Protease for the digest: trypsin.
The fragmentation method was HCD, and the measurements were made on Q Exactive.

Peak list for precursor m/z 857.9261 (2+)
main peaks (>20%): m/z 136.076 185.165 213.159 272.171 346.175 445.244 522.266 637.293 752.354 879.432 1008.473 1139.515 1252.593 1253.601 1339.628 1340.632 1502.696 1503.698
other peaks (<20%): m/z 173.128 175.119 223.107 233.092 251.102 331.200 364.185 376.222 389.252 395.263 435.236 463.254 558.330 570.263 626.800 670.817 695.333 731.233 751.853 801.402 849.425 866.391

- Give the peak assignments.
  175.119: y1 | 272.171: y2 | 435.236: y3 | 522.266: y4 | 637.293: y5 | 879.432: y6 | 1008.473: y7 | 1139.515: y8 | 570.263: y8^2+ | 1252.593: y9 | 626.800: y9^2+ | 1339.628: y10 | 1502.696: y11 | 751.853: y11^2+ | 213.159: b2 | 376.222: b3 | 463.254: b4 | 445.244: b4-H2O | 558.330: b5-H2O | 185.165: a2 | 223.107: internal YS-CO | 233.092: internal YS-H2O | 251.102: internal YS | 346.175: internal IYS-H2O | 364.185: internal IYS | 136.076: Y immonium | 1253.601: y9 M+1 | 1340.632: y10 M+1 | 1503.698: y11 M+1

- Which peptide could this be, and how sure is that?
  VIYSLMEK(gg)DSYPR
Confidence: 0.99